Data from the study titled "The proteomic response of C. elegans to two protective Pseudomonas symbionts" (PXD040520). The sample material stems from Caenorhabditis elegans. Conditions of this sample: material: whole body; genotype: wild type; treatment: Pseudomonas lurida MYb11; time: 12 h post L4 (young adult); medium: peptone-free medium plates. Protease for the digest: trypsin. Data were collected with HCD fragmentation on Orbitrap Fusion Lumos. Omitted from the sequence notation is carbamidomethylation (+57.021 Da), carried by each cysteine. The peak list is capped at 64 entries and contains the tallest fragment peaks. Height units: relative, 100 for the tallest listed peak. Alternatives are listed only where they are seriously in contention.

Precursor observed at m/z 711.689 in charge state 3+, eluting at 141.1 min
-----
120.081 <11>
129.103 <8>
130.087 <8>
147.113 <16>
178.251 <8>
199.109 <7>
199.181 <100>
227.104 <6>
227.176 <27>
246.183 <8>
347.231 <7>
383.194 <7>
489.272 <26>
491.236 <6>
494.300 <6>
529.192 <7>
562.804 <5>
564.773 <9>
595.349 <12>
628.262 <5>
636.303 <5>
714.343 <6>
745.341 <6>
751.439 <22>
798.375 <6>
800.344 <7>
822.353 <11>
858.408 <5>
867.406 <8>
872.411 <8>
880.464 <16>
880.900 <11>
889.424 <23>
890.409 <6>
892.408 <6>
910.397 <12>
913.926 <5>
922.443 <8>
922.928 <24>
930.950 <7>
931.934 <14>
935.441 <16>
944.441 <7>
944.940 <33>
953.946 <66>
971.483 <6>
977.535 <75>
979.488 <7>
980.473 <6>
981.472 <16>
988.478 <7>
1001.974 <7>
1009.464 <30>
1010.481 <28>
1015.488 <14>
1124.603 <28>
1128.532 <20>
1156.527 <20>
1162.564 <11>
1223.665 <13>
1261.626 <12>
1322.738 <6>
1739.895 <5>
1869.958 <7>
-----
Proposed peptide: LIESNDTVVFPEGVTFTVK with a potassium ion in place of a proton (+37.956 Da); the site is not settled
Estimated confidence: 90%
Protein: Large ribosomal subunit protein uL6 (rpl-9, Q95Y90)
Protein positions: 3-21
Organism: Caenorhabditis elegans
Neutral mass: 2132.045 Da
Annotated peaks:
-----
120.081 <11> "imm(F)"
129.103 <8> "y1-H2O"
130.087 <8> "y1-NH3"
147.113 <16> "y1"
178.251 <8> "none"
199.109 <7> "internal-PE-CO"
199.181 <100> "a2"
227.104 <6> "internal-PE"
227.176 <27> "b2"
246.183 <8> "y2"
347.231 <7> "y3"
383.194 <7> "internal-PEGV"
489.272 <26> "y9 2+"
491.236 <6> "none"
494.300 <6> "y4"
529.192 <7> "none"
562.804 <5> "y10 2+"
564.773 <9> "none"
595.349 <12> "y5"
628.262 <5> "none"
636.303 <5> "y17 3+"
714.343 <6> "none"
745.341 <6> "none"
751.439 <22> "y7"
798.375 <6> "none"
800.344 <7> "none"
822.353 <11> "none"
858.408 <5> "none"
867.406 <8> "none"
872.411 <8> "none"
880.464 <16> "none"
880.900 <11> "none"
889.424 <23> "y16 2+"
890.409 <6> "none"
892.408 <6> "none"
910.397 <12> "b8"
913.926 <5> "none"
922.443 <8> "none"
922.928 <24> "none"
930.950 <7> "none"
931.934 <14> "none"
935.441 <16> "none"
944.441 <7> "none"
944.940 <33> "y17-H2O 2+"
953.946 <66> "y17 2+"
971.483 <6> "none"
977.535 <75> "y9"
979.488 <7> "none"
980.473 <6> "none"
981.472 <16> "a9"
988.478 <7> "none"
1001.974 <7> "y18-NH3 2+"
1009.464 <30> "b9"
1010.481 <28> "y18 2+"
1015.488 <14> "none"
1124.603 <28> "y10"
1128.532 <20> "a10"
1156.527 <20> "b10"
1162.564 <11> "none"
1223.665 <13> "y11"
1261.626 <12> "none"
1322.738 <6> "y12"
1739.895 <5> "none"
1869.958 <7> "none"
-----